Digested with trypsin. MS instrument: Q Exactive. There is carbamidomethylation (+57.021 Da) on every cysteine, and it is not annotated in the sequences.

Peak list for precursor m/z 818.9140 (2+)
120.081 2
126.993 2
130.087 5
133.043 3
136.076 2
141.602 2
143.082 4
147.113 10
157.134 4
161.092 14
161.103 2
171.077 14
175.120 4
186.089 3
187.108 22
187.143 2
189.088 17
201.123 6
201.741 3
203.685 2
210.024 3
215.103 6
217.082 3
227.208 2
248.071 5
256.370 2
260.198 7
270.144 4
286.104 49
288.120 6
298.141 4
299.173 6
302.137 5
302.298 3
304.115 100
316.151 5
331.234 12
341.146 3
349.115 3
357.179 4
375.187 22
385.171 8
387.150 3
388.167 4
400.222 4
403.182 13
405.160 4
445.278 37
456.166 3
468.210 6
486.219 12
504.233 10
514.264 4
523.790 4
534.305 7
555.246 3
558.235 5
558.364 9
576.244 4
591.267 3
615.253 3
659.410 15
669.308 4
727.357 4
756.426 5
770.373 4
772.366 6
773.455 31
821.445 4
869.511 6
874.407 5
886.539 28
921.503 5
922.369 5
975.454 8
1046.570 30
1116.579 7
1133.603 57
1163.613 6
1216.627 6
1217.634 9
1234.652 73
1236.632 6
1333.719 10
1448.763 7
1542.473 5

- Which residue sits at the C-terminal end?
  K, that is, lysine.

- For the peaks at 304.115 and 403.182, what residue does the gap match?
  A residue mass of 99.068, that of valine (V), matches the observed gap of 99.067.

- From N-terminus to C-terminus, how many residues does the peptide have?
  A total of 15 residues.

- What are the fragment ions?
  147.113 y1 +K
260.198 y2 +L
331.234 y3 +A
445.278 y4 +N
558.364 y5 +I
659.410 y6 +T
773.455 y7 +N
886.539 y8 +L
1046.570 y9 +C
523.790 y9++
1133.603 y10 +S
1234.652 y11 +T
1333.719 y12 +V
189.088 b2 +TS
304.115 b3 +D
403.182 b4 +V
504.233 b5 +T
591.267 b6 +S
130.087 y1-NH3
756.426 y7-NH3
869.511 y8-NH3
1116.579 y10-NH3
1217.634 y11-NH3
171.077 b2-H2O
286.104 b3-H2O
385.171 b4-H2O
486.219 b5-H2O
161.092 a2
375.187 a4
186.089 internal NA
187.108 internal DV-CO
201.123 internal VT
215.103 internal DV
248.071 internal SC
298.141 internal DVT-H2O
299.173 internal INA
302.137 internal SDV
316.151 internal DVT
388.167 internal CLN
400.222 internal TINA
133.043 imm. C(cam)

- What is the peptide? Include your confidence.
  TSDVTSCLNTINALK, almost certain, 99%

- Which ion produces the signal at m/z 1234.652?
  The m/z 1234.652 peak is y11, meaning the last 11 residues (TSCLNTINALK), charge 1+.

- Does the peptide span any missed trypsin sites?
  Zero.